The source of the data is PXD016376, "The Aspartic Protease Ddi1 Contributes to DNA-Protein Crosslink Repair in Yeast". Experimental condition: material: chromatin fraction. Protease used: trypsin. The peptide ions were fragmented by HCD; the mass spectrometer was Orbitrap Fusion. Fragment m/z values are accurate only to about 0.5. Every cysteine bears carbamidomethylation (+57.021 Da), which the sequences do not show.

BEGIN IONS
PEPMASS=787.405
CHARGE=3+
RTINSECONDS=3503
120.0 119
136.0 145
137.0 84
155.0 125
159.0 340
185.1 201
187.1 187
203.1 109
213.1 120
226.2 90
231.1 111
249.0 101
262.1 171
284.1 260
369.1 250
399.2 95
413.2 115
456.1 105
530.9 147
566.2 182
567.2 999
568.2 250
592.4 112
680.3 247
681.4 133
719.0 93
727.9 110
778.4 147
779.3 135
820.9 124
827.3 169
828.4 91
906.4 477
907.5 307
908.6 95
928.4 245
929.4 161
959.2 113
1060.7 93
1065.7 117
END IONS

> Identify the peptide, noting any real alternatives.
1. VLELHWQPGVDSATFIPADEK[Label:13C(6)15N(2)] (confidence 0.99)

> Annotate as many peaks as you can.
120.0 imm F; 155.0 y1; 159.0 imm W; 185.1 a2; 213.1 b2; 284.1 y2; 399.2 y3; 530.9 b9(2+); 567.2 y5; 568.2 y5 M+1; 592.4 b5 or y11-H2O(2+); 680.3 y6; 727.9 y14(2+); 778.4 b6; 827.3 y7; 828.4 y7 M+1; 906.4 b7; 907.5 b7 M+1; 928.4 y8; 929.4 y8 M+1; 1060.7 b9; 1065.7 y19-H2O(2+)